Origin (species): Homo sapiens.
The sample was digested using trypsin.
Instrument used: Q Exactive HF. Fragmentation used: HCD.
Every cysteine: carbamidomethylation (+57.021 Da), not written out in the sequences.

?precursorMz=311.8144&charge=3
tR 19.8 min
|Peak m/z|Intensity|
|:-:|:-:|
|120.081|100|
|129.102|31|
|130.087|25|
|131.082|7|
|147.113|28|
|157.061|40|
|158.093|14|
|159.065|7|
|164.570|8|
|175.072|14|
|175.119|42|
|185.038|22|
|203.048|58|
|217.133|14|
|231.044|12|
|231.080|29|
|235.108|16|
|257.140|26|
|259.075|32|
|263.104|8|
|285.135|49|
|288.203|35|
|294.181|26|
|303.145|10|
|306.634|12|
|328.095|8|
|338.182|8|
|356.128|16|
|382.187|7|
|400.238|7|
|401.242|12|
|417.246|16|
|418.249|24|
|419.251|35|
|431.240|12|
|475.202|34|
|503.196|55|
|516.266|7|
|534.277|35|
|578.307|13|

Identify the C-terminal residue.
Lysine, symbol K.

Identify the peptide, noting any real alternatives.
M[+15.9949]E[-18.0106]PFHFK
ID confidence: 90%

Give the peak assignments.
y1 +K	147.113
y2 +F	294.181
y3 +H	431.240
y4 +F	578.307
y5 2+ +P	338.182
b2 +M[+15.9949]E[-18.0106]	259.075
b3 +P	356.128
b4 +F	503.196
y1-H2O	129.102
y1-NH3	130.087
a2	231.080
a4	475.202
internal PFH	382.187
immonium F	120.081